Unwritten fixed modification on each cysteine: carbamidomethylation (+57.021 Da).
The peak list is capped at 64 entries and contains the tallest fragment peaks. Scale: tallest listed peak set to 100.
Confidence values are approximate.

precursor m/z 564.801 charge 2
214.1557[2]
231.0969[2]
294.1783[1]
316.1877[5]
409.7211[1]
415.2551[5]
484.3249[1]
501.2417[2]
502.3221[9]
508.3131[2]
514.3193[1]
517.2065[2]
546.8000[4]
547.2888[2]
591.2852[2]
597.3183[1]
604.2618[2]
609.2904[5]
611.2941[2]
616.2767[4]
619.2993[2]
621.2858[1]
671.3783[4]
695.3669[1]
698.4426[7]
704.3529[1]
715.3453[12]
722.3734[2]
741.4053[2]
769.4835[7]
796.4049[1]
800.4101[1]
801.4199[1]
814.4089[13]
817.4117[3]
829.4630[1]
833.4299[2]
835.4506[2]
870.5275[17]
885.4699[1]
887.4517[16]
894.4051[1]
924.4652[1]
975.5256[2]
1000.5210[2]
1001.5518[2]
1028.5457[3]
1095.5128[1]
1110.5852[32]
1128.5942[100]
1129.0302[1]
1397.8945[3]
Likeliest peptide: QISEYK[hydroxyisobutyryl]FK [low]
Fragment annotation: y2 294.1783, y3 508.3131, y4 671.3783, y5 800.4101, y6 887.4517, y7 1000.5210, b5 621.2858, b5-NH3 604.2618, b6-H2O 817.4117, a2 214.1557, precursor 1128.5942

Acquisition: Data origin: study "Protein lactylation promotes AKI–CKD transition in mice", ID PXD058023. Derived from Mus musculus. Conditions of this sample: material: kidney. Digestion was done with trypsin. The instrument in this experiment was timsTOF Pro. These are deconvoluted peaks, so an ion of higher charge, the precursor included, can appear at its 1+ m/z.